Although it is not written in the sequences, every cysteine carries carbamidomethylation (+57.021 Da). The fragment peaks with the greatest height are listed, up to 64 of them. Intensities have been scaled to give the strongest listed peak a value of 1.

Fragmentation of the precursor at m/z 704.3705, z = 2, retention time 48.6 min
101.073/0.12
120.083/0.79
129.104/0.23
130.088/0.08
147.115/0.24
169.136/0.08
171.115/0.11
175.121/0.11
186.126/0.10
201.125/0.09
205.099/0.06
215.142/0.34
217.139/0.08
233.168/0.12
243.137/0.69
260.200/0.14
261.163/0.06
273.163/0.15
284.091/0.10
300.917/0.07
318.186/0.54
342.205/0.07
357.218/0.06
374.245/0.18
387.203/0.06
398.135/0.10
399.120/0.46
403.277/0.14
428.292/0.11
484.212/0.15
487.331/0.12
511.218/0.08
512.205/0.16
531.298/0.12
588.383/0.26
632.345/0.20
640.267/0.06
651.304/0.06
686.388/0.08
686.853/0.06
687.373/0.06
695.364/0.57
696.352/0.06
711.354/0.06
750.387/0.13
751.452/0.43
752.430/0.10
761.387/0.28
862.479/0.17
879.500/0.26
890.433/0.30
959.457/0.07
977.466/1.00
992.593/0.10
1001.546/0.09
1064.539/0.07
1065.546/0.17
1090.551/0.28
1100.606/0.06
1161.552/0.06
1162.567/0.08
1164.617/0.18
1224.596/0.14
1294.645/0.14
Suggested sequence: IGFLSEETGEVAR
Certainty: 99%
Lower-ranked matches: none found
Mods: none
Elemental formula: C61H98N16O22
Protein: MazG-like family protein (RAK27_14295, A0AAW9JW59)
Residues: 28-40
Protein's organism: Carnobacterium maltaromaticum
Measured neutral mass: 1406.726 Da
Residues whose order the peaks leave open: G9-V11
Assignments: 120.083 is imm. F | 171.115 is b2+ | 175.121 is y1+ | 318.186 is b3+ | 531.298 is y5+ | 632.345 is y6+ | 695.364 is precursor-H2O++ | 761.387 is y7+ | 890.433 is y8+ | 959.457 is y9-H2O+ | 977.466 is y9+ | 1090.551 is y10+ | 1162.567 is b11+ | 1294.645 is y12+

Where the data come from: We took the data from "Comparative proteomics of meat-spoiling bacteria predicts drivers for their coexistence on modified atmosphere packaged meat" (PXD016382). Protease: trypsin. These are HCD spectra acquired on Q Exactive HF-X.